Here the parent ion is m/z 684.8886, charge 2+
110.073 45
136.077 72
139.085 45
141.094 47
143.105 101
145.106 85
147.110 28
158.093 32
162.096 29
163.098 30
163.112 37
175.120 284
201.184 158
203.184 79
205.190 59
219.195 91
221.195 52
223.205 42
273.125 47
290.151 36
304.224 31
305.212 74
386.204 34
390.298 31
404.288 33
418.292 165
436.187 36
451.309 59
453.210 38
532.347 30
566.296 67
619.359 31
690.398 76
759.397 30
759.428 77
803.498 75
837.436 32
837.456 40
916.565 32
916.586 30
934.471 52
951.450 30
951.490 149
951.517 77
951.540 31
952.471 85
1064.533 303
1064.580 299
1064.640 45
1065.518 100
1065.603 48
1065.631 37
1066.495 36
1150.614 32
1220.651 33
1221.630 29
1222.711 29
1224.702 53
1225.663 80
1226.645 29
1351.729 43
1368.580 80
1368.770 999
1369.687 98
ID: [iTRAQ8plex]-LNSAIIYDR
Confidence: firm
Runners-up: none close
Mods: an iTRAQ 8-plex tag on the N-terminus
Molecular formula: C54[13C]7H101N16[15N]O18
Calculated monoisotopic mass: 1367.7716 Da
Mass error: -6.5 ppm
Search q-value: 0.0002
Source protein: Ribonucleoside-diphosphate reductase (RRM1, A0ABI7ZNT6)
Position in protein: 131-139
Taxon: Felis catus
Precursor neutral mass: 1367.763 Da
Identified fragments:
110.073 45 ?
136.077 72 imm. Y
139.085 45 ?
141.094 47 ?
143.105 101 ?
145.106 85 ?
147.110 28 ?
158.093 32 y1-NH3
162.096 29 ?
163.098 30 ?
163.112 37 ?
175.120 284 y1
201.184 158 ?
203.184 79 ?
205.190 59 ?
219.195 91 ?
221.195 52 ?
223.205 42 ?
273.125 47 y2-NH3
290.151 36 y2
304.224 31 ?
305.212 74 cleaved tag
386.204 34 internal-NSAI
390.298 31 a1
404.288 33 ?
418.292 165 b1
436.187 36 y3-NH3
451.309 59 ?
453.210 38 y3
532.347 30 b2
566.296 67 y4
619.359 31 ?
690.398 76 b4
759.397 30 ?
759.428 77 ?
803.498 75 b5
837.436 32 ?
837.456 40 y7
916.565 32 ?
916.586 30 b6
934.471 52 y8-NH3
951.450 30 ?
951.490 149 y8
951.517 77 ?
951.540 31 ?
952.471 85 ?
1064.533 303 ?
1064.580 299 ?
1064.640 45 ?
1065.518 100 ?
1065.603 48 ?
1065.631 37 ?
1066.495 36 ?
1150.614 32 ?
1220.651 33 ?
1221.630 29 ?
1222.711 29 ?
1224.702 53 ?
1225.663 80 ?
1226.645 29 ?
1351.729 43 ?
1368.580 80 ?
1368.770 999 ?
1369.687 98 ?

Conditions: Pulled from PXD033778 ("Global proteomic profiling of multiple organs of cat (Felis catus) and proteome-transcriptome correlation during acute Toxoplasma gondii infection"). The sample analysed here came from Felis catus. Sample details: time: 7 days post-infection. The digestion used trypsin. Instrument for these spectra: TripleTOF 5600.